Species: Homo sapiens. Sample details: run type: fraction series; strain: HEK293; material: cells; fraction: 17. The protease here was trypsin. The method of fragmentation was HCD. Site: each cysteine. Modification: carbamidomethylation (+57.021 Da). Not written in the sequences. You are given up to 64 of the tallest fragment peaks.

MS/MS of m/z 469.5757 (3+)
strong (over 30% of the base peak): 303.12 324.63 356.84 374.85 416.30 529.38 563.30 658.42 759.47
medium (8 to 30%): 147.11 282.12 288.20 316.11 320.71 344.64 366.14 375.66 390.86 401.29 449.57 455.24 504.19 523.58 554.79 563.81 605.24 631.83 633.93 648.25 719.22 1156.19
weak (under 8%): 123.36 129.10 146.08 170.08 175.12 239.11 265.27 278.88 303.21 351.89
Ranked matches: {"(carb)-THHNDTELIRK": "secure"}
Formula: C58H95N21O20; Monoisotopic mass: 1405.7062 Da; Backbone bonds with an ion: 8 of 10; Source protein: GMP synthase [glutamine-hydrolyzing] (GMPS, P49915); Taxon: Homo sapiens; Precursor neutral mass: 1405.705 Da
Fragment annotation: 129.10 y1-H2O+; 147.11 y1+; 282.12 b2+; 303.21 y2+; 316.11 b5-NH3++; 320.71 y5-H2O++; 324.63 b5++; 366.14 b6-H2O++; 416.30 y3+; 529.38 y4+; 554.79 y9-NH3++; 563.30 y9++; 631.83 y10++; 648.25 b5+; 658.42 y5+; 759.47 y6+